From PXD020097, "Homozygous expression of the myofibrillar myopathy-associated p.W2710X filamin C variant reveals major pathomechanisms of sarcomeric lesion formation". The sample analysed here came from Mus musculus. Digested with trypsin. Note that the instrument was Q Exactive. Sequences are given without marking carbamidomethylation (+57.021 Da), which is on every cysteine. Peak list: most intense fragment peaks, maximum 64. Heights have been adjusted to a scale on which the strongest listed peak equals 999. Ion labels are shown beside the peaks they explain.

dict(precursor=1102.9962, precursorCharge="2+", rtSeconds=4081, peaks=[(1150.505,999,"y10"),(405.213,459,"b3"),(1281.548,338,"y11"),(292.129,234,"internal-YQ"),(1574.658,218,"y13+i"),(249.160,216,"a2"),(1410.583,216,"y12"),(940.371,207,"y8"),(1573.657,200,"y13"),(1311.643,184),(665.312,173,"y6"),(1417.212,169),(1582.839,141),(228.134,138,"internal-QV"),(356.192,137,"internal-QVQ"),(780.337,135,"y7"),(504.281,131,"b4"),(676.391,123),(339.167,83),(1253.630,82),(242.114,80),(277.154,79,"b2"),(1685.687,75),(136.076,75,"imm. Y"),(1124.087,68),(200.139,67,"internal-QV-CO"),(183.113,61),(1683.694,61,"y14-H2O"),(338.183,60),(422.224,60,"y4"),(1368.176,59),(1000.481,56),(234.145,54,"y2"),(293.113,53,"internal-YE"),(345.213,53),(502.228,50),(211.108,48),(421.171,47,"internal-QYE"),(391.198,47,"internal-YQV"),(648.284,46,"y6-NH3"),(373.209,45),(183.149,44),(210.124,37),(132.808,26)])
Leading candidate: LYQVQYEMPLCDQDSTSK
Posterior probability: 0.99
Chemical formula: C94H145N23O34S2; Calculated monoisotopic mass: 2203.9766 Da; Precursor error: +0.6 ppm; Intensity explained: 74%; Bond coverage: 12 of 17; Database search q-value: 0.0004; Order not fixed by the main ion series: L1-Y2, P9-L10, Q13-D14, S15-T16, S17-K18